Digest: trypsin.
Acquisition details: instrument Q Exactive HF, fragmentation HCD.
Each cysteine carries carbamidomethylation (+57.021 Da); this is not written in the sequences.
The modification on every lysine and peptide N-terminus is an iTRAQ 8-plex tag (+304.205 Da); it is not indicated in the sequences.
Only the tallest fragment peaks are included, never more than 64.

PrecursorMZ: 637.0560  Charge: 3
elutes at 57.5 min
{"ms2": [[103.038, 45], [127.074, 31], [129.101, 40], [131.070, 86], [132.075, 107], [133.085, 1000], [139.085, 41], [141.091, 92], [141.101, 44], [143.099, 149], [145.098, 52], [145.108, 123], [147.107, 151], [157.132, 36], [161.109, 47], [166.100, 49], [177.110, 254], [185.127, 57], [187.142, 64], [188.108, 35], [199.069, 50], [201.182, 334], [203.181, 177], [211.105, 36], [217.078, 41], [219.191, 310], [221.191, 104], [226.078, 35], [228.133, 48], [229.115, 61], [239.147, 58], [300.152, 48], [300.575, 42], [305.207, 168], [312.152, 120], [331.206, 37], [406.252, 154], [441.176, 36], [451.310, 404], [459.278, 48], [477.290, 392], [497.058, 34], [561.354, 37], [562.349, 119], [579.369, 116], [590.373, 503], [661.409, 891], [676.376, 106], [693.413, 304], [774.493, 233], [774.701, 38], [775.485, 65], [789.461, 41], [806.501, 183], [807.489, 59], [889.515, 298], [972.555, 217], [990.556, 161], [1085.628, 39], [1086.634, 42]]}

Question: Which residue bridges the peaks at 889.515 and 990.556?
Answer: A difference of 101.041 is observed; it matches threonine (T), residue mass 101.048.

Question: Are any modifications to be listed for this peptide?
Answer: Negative.

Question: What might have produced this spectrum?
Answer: TALAIDTIINQK (0.90); alternatively TAIAIDTILNQK (0.10)
These differ only by I and L, which have the same mass.

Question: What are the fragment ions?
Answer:
157.132 → int AL-CO
185.127 → int AL
199.069 → int DT-H2O
217.078 → int DT
228.133 → int IN
229.115 → int ID
300.152 → int AID
305.207 → whole tag
406.252 → b1
451.310 → y1
459.278 → b2-H2O
477.290 → b2
561.354 → y2-H2O
562.349 → y2-NH3
579.369 → y2
590.373 → b3
661.409 → b4
676.376 → y3-NH3
693.413 → y3
774.493 → b5
789.461 → y4-NH3
806.501 → y4
889.515 → b6
972.555 → b7-H2O
990.556 → b7
1085.628 → b8-H2O
1086.634 → b8-H2O M+1

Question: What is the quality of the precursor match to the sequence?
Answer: The mass error is -2.3 ppm, as the calculated m/z is 637.0575.

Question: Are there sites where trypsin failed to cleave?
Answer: It has none.

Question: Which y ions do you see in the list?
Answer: y1, y2, y3 and y4.

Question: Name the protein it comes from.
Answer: ATP synthase subunit alpha, mitochondrial (blw, P35381), residues 218 to 229.